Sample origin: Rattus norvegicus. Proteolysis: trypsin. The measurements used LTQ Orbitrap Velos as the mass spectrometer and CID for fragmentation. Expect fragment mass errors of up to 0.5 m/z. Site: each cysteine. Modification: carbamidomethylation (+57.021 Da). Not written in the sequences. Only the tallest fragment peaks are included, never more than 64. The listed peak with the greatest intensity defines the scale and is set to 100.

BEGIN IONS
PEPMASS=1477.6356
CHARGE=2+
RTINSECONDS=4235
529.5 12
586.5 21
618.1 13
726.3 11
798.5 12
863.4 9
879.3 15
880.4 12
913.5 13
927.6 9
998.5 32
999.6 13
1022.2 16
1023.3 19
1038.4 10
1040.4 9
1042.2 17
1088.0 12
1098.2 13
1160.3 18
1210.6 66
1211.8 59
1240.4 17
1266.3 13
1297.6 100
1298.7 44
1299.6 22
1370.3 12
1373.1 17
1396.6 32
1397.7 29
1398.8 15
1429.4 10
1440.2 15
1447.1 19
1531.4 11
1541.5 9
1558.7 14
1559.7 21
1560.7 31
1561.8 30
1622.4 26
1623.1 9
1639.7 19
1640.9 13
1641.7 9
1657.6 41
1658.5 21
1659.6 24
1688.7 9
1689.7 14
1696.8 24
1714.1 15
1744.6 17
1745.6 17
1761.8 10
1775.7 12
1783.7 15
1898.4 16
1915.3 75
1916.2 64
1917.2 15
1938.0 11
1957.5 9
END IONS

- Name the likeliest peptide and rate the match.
  EGECCPFCPEEYVSPDAEVIGVEGPK
P(correct): 0.99

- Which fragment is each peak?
  618.1 -> b5-H2O | 798.5 -> y8 | 927.6 -> y9 | 998.5 -> y10 | 999.6 -> y10+i | 1022.2 -> b8-H2O | 1038.4 -> y19^2 | 1040.4 -> b8 | 1160.3 -> y21^2 | 1210.6 -> y12 | 1211.8 -> y12+i | 1266.3 -> b10 | 1297.6 -> y13 | 1298.7 -> y13+i | 1396.6 -> y14 | 1397.7 -> y14+i | 1559.7 -> y15 | 1639.7 -> b13-H2O | 1657.6 -> b13 | 1658.5 -> b13+i | 1688.7 -> y16 | 1744.6 -> b14 | 1745.6 -> b14+i

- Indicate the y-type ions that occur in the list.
  y8, y9, y10, y12, y13, y14, y15, y16, y19 and y21.

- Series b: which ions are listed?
  b8, b10, b13 and b14.